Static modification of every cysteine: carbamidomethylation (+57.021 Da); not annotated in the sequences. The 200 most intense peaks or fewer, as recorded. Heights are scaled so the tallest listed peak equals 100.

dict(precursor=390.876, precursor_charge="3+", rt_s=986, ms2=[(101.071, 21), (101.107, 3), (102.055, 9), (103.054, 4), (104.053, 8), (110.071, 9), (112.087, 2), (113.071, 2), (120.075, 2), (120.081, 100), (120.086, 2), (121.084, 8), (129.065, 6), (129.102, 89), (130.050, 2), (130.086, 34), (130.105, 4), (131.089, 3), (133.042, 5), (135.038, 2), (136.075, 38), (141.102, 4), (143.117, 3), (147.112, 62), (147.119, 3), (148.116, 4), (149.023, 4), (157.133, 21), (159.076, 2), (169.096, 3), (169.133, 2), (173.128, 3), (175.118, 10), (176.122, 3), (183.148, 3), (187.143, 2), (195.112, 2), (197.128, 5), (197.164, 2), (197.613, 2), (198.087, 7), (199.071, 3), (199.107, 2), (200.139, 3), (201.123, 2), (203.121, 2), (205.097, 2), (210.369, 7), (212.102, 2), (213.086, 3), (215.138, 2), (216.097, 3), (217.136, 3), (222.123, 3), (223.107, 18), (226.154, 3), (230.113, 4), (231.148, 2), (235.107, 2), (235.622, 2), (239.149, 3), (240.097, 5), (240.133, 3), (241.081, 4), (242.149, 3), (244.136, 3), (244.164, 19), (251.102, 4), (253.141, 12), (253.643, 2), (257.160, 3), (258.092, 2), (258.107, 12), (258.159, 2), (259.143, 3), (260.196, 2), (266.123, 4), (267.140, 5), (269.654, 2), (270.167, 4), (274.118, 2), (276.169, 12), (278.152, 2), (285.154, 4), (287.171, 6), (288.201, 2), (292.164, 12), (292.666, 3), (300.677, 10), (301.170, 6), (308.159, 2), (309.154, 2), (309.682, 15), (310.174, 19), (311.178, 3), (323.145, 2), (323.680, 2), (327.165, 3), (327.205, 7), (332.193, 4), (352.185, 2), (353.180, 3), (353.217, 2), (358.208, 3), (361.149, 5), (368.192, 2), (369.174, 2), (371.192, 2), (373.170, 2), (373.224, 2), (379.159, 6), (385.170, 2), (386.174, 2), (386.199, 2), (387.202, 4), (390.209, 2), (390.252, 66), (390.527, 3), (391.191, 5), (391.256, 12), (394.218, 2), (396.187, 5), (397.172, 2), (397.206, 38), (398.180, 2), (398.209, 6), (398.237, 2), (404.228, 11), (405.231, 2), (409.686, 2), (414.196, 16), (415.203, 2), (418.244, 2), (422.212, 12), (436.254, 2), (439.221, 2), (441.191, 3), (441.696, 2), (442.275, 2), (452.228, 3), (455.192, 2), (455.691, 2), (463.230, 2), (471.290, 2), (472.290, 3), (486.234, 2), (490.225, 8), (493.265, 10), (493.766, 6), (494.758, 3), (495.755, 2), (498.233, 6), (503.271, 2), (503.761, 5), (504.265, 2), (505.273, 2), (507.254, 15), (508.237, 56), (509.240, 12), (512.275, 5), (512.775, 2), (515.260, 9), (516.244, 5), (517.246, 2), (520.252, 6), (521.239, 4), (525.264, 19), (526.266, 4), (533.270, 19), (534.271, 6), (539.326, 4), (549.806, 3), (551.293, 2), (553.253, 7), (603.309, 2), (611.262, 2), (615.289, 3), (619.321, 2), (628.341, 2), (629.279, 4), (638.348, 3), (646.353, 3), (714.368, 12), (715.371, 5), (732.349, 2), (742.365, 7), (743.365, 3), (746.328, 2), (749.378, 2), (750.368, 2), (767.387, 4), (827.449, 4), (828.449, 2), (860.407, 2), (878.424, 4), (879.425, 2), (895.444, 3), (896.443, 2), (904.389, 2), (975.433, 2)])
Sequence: FKQELQSYK, 99%
Calculated mass: 1169.6081 Da
Protein: Major antigen-like (LOC116302485, A0A6P8ILG1)
Protein positions: 1247-1255
Neutral mass: 1169.606 Da
Order not fixed by the main ion series: none
Labelled peaks:
101.071  imm(Q)
101.107  imm(K)
102.055  imm(E)
120.081  imm(F)
121.084  imm(F) iso1
129.102  y1-H2O
130.086  y1-NH3
130.105  y1-H2O iso1
131.089  y1-NH3 iso1
136.075  imm(Y)
147.112  y1
148.116  y1 iso1
198.087  int QS-H2O
199.107  y3 2+
216.097  int QS
223.107  int SY-CO
230.113  int QE-CO
240.097  int QE-H2O
242.149  int LQ
251.102  int SY
257.160  int KQ
258.107  int QE
258.159  b2-H2O
259.143  b2-NH3
267.140  b4 2+
276.169  b2
292.164  y2-H2O
310.174  y2
311.178  y2 iso1
323.680  b5 2+
353.180  int QEL-H2O
361.149  int QSY-H2O
368.192  int KQE-H2O
371.192  int QEL
379.159  int QSY
386.199  int KQE
387.202  b3-NH3
397.206  y3
398.209  y3 iso1
404.228  b3
405.231  b3 iso1
439.221  y7-H2O 2+
503.271  y8-H2O 2+
503.761  y8-NH3 2+
504.265  y8-NH3 2+ iso1
505.273  a4
507.254  y4-H2O
508.237  y4-NH3
509.240  y4-NH3 iso1
512.275  y8 2+
512.775  y8 2+ iso1
515.260  b4-H2O
516.244  b4-NH3
517.246  b4-NH3 iso1
525.264  y4
526.266  y4 iso1
533.270  b4
534.271  b4 iso1
628.341  b5-H2O
638.348  y5
646.353  b5
749.378  y6-H2O
750.368  y6-NH3
767.387  y6
878.424  y7-NH3
879.425  y7-NH3 iso1
895.444  y7
896.443  y7 iso1

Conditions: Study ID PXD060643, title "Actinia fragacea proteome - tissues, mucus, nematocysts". Biological source: Actinia fragacea. Experimental condition: extract: SDT buffer protein extract, trypsin digest. The enzyme used for digestion was trypsin. Tandem mass spectra were obtained on Q Exactive HF by means of HCD fragmentation.